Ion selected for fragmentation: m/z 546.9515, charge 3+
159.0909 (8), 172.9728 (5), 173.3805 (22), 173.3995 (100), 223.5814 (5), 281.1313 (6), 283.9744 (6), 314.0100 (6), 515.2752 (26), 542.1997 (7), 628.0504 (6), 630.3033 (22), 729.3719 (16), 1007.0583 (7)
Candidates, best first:
* ATNPLWQVVDGPWR [60%]
* something else [40%]
Precursor neutral mass: 1637.833 Da
Peak assignments:
  159.0909 imm W
  515.2752 y4
  630.3033 y5
  729.3719 y6

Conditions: This one is from Ferrimicrobium acidiphilum DSM 19497. Sample details: run type: fraction series; strain: DSM 19497; material: cells; fraction: basic reverse phase fraction 02. The digest was prepared with trypsin. Precursors were fragmented using HCD; instrument: Orbitrap Fusion.